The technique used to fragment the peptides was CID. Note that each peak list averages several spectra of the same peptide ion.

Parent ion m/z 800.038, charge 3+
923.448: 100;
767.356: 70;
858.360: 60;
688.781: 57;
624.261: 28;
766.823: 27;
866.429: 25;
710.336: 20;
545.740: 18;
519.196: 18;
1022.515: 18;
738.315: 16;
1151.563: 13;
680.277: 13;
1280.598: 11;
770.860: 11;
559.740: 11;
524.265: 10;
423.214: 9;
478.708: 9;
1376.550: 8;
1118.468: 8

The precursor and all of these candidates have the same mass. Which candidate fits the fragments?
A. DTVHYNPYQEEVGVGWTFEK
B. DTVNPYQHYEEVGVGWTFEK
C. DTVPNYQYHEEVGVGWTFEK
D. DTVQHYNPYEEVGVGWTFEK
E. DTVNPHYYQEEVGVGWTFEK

D, DTVQHYNPYEEVGVGWTFEK. Count of matched b and y ions: 16 for A, 16 for B, 16 for C, 18 for D and 16 for E.

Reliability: very strong, 99%
Fragment matches:
- 423.214: y3
- 519.196: internal PYEE
- 524.265: y4
- 559.740: b9++
- 624.261: b10++
- 688.781: b11++
- 710.336: y5
- 738.315: b12++
- 766.823: b13++
- 767.356: y6
- 770.860: y13++
- 858.360: b7
- 866.429: y7
- 923.448: y8
- 1022.515: y9
- 1118.468: b9
- 1151.563: y10
- 1280.598: y11
- 1376.550: b11